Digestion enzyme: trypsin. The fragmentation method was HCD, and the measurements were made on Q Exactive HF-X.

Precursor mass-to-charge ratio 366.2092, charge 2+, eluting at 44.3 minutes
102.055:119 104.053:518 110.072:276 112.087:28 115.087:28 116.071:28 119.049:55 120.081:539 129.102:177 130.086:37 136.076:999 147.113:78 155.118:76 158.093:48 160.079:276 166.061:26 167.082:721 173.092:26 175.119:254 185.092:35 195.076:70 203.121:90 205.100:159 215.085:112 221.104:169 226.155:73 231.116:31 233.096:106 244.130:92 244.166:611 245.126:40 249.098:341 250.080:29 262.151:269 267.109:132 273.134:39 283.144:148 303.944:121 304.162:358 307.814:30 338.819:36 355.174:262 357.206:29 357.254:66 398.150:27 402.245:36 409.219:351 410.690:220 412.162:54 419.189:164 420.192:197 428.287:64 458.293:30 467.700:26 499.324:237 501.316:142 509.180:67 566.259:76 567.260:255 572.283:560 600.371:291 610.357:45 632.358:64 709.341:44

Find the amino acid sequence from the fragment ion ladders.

Taking the precursor at m/z 366.2092 with its charge of 2+, we get a neutral mass of 730.404 Da.

Reading the y ions from the C-terminus, with water plus a proton (19.018) as the start:
y1 147.113: +128.095 = K
y2 244.166: +97.053 = P
y3 357.254: +113.088 = L/I
y4 428.287: +71.033 = A
y5 499.324: +71.037 = A
y6 600.371: +101.047 = T
Taking the last y ion from MH+ leaves 131.04 = M

Record: peptide MTAALPK, matched; mass 730.405 Da, calculated. The ladders do not distinguish L from I.

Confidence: very strong
Labelled peaks: {"147.113": "y(1) +K", "244.166": "y(2) +P", "357.254": "y(3) +L", "428.287": "y(4) +A", "499.324": "y(5) +A", "600.371": "y(6) +T", "233.096": "b(2) +MT", "129.102": "y(1)-H2O", "130.086": "y(1)-NH3", "226.155": "y(2)-H2O", "215.085": "b(2)-H2O", "205.100": "a(2)", "357.206": "precursor-H2O++", "244.130": "int. TAA", "104.053": "immonium M"}